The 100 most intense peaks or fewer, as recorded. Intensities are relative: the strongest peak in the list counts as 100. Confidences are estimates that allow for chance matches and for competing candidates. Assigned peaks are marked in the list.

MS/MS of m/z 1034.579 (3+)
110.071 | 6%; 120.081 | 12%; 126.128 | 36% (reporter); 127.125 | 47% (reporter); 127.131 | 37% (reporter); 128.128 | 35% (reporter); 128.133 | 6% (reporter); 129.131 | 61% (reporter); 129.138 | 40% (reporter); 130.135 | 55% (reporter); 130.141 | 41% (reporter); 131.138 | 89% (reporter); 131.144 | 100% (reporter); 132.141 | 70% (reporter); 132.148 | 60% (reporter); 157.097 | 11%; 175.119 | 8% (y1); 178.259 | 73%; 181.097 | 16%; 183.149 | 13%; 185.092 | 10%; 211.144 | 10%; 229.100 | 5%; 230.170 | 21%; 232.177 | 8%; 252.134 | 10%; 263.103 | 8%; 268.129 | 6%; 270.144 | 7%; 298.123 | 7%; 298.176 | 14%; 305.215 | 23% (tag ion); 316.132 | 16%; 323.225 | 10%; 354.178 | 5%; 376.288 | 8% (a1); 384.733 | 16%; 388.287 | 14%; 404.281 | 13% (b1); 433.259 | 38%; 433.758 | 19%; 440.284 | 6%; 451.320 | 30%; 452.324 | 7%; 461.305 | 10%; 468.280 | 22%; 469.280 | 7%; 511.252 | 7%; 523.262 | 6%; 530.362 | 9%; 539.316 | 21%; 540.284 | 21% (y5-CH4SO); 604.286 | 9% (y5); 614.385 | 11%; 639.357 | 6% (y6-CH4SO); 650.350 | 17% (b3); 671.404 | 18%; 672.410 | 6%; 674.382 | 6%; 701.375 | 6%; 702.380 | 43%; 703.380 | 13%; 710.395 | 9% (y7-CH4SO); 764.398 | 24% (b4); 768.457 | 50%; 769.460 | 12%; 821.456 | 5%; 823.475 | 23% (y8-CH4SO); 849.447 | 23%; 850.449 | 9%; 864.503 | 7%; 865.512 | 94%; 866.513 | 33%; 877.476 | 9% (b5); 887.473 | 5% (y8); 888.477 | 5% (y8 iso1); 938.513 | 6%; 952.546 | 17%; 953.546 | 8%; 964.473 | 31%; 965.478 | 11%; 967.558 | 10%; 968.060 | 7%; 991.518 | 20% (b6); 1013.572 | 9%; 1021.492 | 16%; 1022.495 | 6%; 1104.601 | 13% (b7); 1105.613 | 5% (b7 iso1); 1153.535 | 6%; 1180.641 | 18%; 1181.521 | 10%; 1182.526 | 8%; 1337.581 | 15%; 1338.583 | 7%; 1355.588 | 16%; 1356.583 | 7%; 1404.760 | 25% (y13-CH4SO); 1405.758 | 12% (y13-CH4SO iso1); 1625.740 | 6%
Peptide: (+304.21)-VMDNLNLPK(+304.21)PQQIDIAVPANM(+15.99)R
Probability correct: 90%
Competing matches: none
Modifications: a TMTpro tag on the N-terminus, a TMTpro tag on K9 and oxidation on M21 | Calculated mass: 3100.7022 Da | Matched intensity: 47% | Backbone bonds with an ion: 9 of 21 | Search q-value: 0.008 | Residues whose order the peaks leave open: M2-D3, P8-D14, I15-V17, P18-M21

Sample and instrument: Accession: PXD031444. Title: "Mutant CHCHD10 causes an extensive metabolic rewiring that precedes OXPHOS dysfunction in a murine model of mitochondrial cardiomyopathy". The sample material stems from Mus musculus. Recorded for this sample: material: heart. Digestion enzyme: trypsin. Note that the data were acquired on Orbitrap Fusion Lumos with HCD fragmentation.